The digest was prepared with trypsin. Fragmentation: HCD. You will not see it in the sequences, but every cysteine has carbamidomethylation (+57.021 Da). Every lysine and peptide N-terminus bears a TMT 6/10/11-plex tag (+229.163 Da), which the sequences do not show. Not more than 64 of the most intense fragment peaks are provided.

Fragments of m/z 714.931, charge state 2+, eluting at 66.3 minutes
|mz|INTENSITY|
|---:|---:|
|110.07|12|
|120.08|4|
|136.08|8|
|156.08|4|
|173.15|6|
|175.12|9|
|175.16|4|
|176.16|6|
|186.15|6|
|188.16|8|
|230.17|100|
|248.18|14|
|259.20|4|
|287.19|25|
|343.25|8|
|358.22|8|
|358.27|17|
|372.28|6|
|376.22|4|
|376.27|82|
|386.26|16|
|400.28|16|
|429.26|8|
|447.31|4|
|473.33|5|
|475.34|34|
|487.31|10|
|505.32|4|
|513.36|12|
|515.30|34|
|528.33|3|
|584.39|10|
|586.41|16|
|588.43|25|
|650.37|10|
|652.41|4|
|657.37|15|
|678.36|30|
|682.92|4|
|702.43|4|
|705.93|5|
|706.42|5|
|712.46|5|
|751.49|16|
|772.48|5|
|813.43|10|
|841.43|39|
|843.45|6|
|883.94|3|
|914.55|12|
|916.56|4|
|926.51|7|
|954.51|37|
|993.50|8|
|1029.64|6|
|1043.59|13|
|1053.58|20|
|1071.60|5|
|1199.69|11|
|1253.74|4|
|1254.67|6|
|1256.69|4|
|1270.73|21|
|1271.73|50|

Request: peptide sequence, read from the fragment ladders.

The precursor, m/z 714.931 with charge state 2+, has neutral mass 1427.847 Da.

For the y series, read from the C-terminus and start from water plus a proton (19.018):
y1 376.27: +357.25 = K(+229.16)
y2 475.34: +99.07 = V
y3 588.43: +113.09 = L/I
y4 751.49: +163.06 = Y
y5 914.55: +163.06 = Y
y6 1043.59: +129.04 = E
Remainder from the last y ion to MH+: 385.26 = a gap consistent with R, or G + V, after taking off the terminal +229.16

b-ion series, N-terminus onward, starting at 1.007 (a proton):
b1 287.19: +286.18 = G with the terminal +229.16
b2 386.26: +99.07 = V
b3 515.30: +129.04 = E
b4 678.36: +163.06 = Y
b5 841.43: +163.07 = Y
b6 954.51: +113.08 = L/I
b7 1053.58: +99.07 = V
Between the last b ion and the whole peptide (MH+ - H2O): 357.26 = K(+229.16)

The peptide matched here is GVEYYLVK; its mass is calculated as 1427.843 Da. The masses do not tell L from I, so that choice is not read from the ladders.

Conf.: 0.99
Identified fragments:
376.27 → y1 +K
475.34 → y2 +V
588.43 → y3 +L
751.49 → y4 +Y
914.55 → y5 +Y
1043.59 → y6 +E
287.19 → b1 +G
386.26 → b2 +V
515.30 → b3 +E
678.36 → b4 +Y
841.43 → b5 +Y
954.51 → b6 +L
1053.58 → b7 +V
259.20 → a1
358.27 → a2
487.31 → a3
650.37 → a4
813.43 → a5
926.51 → a6
376.22 → internal YLV
136.08 → immonium Y
230.17 → cleaved tag